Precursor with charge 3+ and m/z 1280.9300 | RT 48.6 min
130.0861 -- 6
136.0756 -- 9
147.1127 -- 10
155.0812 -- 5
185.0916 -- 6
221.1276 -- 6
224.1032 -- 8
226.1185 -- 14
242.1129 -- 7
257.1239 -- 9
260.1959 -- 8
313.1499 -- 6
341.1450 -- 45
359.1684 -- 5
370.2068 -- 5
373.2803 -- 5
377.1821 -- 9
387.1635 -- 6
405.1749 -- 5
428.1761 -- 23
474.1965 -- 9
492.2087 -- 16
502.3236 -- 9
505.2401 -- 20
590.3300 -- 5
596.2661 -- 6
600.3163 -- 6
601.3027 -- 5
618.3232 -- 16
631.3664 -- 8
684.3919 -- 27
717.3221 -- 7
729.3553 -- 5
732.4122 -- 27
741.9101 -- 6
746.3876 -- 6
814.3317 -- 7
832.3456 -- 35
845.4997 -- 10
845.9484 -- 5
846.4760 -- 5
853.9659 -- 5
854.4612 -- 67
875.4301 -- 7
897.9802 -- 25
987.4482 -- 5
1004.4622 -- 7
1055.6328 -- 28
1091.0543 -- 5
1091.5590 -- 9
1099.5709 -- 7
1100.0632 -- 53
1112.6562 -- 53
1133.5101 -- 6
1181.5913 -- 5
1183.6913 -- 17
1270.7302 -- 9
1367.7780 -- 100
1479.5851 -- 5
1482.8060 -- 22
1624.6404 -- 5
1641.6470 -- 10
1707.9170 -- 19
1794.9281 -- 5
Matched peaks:
mz,ion
147.1127,y1
260.1959,y2
373.2803,y3
502.3236,y4
631.3664,y5
732.4122,y6
845.4997,y7
1055.6328,y9
1112.6562,y10
1183.6913,y11
1270.7302,y12
1367.7780,y13
684.3919,y13(2+)
1482.8060,y14
741.9101,y14(2+)
1707.9170,y16
854.4612,y16(2+)
897.9802,y17(2+)
1100.0632,y21(2+)
1181.5913,y22(2+)
377.1821,b3
505.2401,b4
618.3232,b5
746.3876,b6
875.4301,b7
1004.4622,b8
1133.5101,b9
1641.6470,b13
130.0861,y1-NH3
845.9484,y16-NH3(2+)
1091.0543,y21-H2O(2+)
359.1684,b3-H2O
600.3163,b5-H2O
601.3027,b5-NH3
729.3553,b6-NH3
987.4482,b8-NH3
1624.6404,b13-NH3
221.1276,a2
590.3300,a5
155.0812,PG internal
185.0916,SP internal
224.1032,PGS-H2O internal
226.1185,PQ internal
242.1129,PGS internal
257.1239,QQ internal
313.1499,SPQ internal
341.1450,PQD internal
370.2068,QQI internal
405.1749,YPGS internal
428.1761,SPQD internal
492.2087,PGSYS internal
596.2661,PQDPSA internal
136.0756,imm(Y)
1091.5590,y21-H2O(2+) isotope
Call: TFQQIQEEEDDDYPGSYSPQDPSAGPLLTEELIK picked at isotope +1
Posterior probability: 0.90
PTMs: none
Chemical formula: C168H251N39O64
Monoisotopic mass: 3838.7585 Da
Intensity explained: 90%
Protein: Regulation of nuclear pre-mRNA domain-containing protein 1B (RPRD1B, Q9NQG5)
Protein positions: 149-182
Protein's organism: Homo sapiens
Order not fixed by the main ion series: T1-Q3, P14-Y17, P19-Q20, P26-L27

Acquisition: Material from Homo sapiens was analysed. Proteins were digested with trypsin. Fragmentation type: HCD.